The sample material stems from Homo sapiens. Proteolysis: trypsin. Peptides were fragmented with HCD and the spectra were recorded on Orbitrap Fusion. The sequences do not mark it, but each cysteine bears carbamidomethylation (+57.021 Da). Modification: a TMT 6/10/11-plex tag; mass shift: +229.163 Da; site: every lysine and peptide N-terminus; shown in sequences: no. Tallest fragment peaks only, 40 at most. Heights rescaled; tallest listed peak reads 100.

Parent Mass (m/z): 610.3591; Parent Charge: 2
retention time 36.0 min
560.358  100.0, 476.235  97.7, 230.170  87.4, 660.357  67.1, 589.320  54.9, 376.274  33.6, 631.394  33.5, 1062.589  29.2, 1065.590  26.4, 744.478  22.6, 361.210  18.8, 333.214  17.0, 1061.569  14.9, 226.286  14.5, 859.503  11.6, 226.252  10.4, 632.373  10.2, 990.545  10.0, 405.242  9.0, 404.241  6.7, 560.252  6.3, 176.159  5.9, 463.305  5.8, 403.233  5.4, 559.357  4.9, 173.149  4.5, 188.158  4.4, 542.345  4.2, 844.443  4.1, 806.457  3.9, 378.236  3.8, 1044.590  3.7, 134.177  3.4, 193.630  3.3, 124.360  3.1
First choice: MDLAPSK (confident, 99%)
Formula: C48[13C]8H96N10[15N]2O15S
Calculated monoisotopic mass: 1218.7048 Da
Precursor mass error: -0.9 ppm
Backbone bonds with an ion: 6 of 6
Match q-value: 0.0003
Source protein: Microtubule-associated protein 4 (MAP4, P27816)
Taxon: Homo sapiens
Observed mass: 1218.704 Da
Residues whose order the peaks leave open: none
Peak annotations: 376.274 y1, 463.305 y2, 560.358 y3, 631.394 y4, 744.478 y5, 859.503 y6, 361.210 b1, 476.235 b2, 589.320 b3, 660.357 b4, 844.443 b6, 542.345 y3-H2O, 333.214 a1, 230.170 whole tag